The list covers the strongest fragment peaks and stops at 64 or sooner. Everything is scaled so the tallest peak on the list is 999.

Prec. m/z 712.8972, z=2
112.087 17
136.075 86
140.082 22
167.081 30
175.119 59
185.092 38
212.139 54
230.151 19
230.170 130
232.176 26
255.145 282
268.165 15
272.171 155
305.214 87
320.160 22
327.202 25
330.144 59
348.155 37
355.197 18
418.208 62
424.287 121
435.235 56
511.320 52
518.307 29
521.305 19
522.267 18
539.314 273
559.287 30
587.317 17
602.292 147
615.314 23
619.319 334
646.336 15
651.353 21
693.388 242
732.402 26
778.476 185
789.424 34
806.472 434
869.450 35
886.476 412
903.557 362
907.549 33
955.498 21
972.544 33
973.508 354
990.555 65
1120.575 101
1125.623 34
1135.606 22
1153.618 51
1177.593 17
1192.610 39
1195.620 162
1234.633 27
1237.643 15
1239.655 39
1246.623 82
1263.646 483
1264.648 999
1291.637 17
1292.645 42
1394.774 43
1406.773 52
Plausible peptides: {"[+304.2071]-FSPGIPSYPR": 0.99}
Calculated monoisotopic mass: 1423.7784 Da; Error: +1.0 ppm; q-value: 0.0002; From protein: Coenzyme Q-binding protein COQ10 homolog B, mitochondrial (Coq10a, E9Q3H6); Location: 188-197; Species: Mus musculus; Measured neutral mass: 1423.780 Da; Residues the ladder does not order: none
Ions assigned:
- y1, 175.12
- y2, 272.17
- y3, 435.24
- y4, 522.27
- y5, 619.32
- y6, 732.40
- y7, 789.42
- y8, 886.48
- y9, 973.51
- b2, 539.31
- b4, 693.39
- b5, 806.47
- b7, 990.56
- b8, 1153.62
- y2-NH3, 255.15
- y3-NH3, 418.21
- y5-NH3, 602.29
- y8-NH3, 869.45
- y9-H2O, 955.50
- b2-H2O, 521.31
- b7-H2O, 972.54
- b8-H2O, 1135.61
- a1, 424.29
- a2, 511.32
- a5, 778.48
- a8, 1125.62
- internal-SP-H2O, 167.08
- internal-SP, 185.09
- internal-PGI, 268.17
- internal-PSY-H2O, 330.14
- internal-PSY, 348.16
- internal-SPGI, 355.20
- internal-PGIPSY, 615.31
- imm. R-NH3, 112.09
- imm. Y, 136.08
- cleaved tag, 305.21

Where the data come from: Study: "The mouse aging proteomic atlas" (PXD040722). Taxonomy: Mus musculus. Experimental condition: strain: C57BL/6J; genotype: wild type; mixed in run: ages 6, 15, 24 and 30 months. Peptides were generated by digestion with trypsin. Tandem mass spectra were obtained on Orbitrap Fusion Lumos.